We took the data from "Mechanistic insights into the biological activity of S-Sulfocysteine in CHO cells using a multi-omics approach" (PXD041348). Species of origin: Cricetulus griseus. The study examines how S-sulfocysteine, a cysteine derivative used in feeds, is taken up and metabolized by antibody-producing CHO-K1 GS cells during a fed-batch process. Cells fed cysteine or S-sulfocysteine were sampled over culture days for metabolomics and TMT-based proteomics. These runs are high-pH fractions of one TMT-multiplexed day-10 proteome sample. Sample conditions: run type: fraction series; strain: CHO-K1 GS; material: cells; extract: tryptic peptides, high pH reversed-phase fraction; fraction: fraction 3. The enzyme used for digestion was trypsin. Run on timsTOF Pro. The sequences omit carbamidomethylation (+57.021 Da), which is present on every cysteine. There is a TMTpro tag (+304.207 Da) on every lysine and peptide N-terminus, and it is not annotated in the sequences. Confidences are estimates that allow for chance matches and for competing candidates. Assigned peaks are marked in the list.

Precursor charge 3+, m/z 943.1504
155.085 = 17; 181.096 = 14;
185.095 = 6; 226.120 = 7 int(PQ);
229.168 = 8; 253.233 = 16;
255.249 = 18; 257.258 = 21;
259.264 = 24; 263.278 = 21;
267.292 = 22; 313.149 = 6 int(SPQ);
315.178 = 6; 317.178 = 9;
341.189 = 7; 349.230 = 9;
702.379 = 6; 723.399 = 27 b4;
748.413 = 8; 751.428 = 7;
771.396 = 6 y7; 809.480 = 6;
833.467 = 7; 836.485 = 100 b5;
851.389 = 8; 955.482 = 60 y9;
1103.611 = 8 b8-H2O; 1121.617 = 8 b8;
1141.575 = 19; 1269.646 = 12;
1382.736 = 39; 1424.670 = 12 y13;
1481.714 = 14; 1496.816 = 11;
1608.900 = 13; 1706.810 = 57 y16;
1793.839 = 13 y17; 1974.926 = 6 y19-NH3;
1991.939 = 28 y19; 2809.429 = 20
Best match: SMSLIPTSPQGPGEWPSPEELGAR [90%]
PTMs: only the fixed ones
Error: +3.9 ppm
Order taken from the database: S1-L4, P6-T7, P9-G11, P12-W15, P16-S17, P18-R24
Probable second peptide in the scan: GHLDNISNNLLIGAINIENGK (3+, m/z 943.20): y4 751.428, b9 1269.646, b10 1382.736, b12 1608.900